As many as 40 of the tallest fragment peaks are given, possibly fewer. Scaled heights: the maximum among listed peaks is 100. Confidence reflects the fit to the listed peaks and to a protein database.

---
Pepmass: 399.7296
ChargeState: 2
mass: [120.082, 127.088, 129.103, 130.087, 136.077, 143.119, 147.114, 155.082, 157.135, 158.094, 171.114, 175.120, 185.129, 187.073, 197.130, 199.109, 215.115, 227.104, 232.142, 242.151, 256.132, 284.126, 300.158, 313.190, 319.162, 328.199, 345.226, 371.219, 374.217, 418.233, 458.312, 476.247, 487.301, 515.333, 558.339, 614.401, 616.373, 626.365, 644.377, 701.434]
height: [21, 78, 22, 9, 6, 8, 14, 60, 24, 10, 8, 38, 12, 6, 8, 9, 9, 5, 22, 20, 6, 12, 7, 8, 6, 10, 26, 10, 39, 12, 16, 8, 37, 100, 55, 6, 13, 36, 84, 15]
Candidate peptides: {"GPEGLIGR": "99%"}
Modified residues: none
Backbone bonds with an ion: 7 of 7
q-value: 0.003
Termini: one end was not made by the enzyme
Order taken from the database: none
Ion assignments: 175.120 y1, 232.142 y2, 345.226 y3, 458.312 y4, 515.333 y5, 644.377 y6, 371.219 y7^2, 155.082 b2, 284.126 b3, 158.094 y1-NH3, 215.115 y2-NH3, 328.199 y3-NH3, 626.365 y6-H2O, 127.088 a2, 256.132 a3, 143.119 internal-GL-CO, 171.114 internal-GL, 187.073 internal-EG, 199.109 internal-PE-CO, 227.104 internal-PE, 300.158 internal-EGL

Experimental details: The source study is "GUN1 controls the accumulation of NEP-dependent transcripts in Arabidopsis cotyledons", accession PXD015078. The biological material was derived from Arabidopsis thaliana. Recorded for this sample: strain: Col-0; genotype: wild type; material: seedlings (cotyledons); treatment: lincomycin; time: 6 days after sowing; extract: soluble protein fraction. Protease: trypsin. Analysis was carried out on Q Exactive.